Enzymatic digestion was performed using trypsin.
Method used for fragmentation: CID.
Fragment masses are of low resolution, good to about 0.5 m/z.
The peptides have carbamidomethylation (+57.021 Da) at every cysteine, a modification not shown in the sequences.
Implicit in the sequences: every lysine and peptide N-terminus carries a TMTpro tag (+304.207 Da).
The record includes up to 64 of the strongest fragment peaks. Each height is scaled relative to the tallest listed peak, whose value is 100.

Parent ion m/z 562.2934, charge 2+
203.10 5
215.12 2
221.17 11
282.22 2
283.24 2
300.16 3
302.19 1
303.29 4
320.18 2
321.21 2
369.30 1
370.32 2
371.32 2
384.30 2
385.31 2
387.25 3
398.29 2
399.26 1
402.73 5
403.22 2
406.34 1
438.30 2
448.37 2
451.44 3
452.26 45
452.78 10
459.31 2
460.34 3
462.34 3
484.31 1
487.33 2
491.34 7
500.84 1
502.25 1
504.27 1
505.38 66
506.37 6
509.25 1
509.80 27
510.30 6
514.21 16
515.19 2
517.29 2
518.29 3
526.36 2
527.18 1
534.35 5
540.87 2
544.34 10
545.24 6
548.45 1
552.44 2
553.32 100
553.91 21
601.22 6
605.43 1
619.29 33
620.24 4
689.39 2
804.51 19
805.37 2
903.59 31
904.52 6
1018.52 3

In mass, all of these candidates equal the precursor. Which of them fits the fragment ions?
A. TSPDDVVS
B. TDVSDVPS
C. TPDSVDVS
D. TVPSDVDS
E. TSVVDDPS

D fits best. Matches among the b and y ions: 3 for A, 6 for B, 5 for C, 9 for D and 3 for E.

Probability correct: 0.99
Peak identities: 203.10 [y2-H2O]; 221.17 [y2]; 487.33 [b2-H2O]; 505.38 [b2]; 506.37 [b2 13C]; 553.32 [precursor-H2O(2+)]; 601.22 [y6-H2O]; 619.29 [y6]; 620.24 [y6 13C]; 804.51 [b5]; 805.37 [b5 13C]; 903.59 [b6]; 904.52 [b6 13C]; 1018.52 [b7]